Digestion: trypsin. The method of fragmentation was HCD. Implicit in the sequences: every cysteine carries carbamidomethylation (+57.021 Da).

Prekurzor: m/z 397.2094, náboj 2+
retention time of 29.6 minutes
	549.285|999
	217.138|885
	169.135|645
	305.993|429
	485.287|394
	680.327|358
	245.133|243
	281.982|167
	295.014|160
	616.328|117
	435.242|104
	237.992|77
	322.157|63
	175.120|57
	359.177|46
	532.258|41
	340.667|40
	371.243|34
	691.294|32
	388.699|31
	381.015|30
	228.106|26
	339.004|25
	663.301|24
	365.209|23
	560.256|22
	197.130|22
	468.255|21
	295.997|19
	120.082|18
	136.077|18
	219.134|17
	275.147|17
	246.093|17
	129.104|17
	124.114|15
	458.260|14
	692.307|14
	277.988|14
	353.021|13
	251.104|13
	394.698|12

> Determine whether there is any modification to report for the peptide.
Yes, oxidation on M5.

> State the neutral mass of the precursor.
792.404 Da, from (m/z − 1.00728) × 2.

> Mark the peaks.
y1 (175.120), a2 (217.138), b2 (245.133), internal MN (246.093), y4^2+ (275.147), y2 (322.157), y5^2+ (340.667), b3 (359.177), p-64^2+ (365.209), y3-64 (371.243), p-17^2+ (388.699), y3 (435.242), y4-64 (485.287), y4-17 (532.258), y4 (549.285), y5-64 (616.328), y5-17 (663.301), y5 (680.327)

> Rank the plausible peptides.
LMNLM[Oxidation]R
Estimated confidence: firm

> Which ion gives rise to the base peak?
Ion: y4. m/z: 549.285. Corresponds to the last 4 residues (NLMR), charge 1+.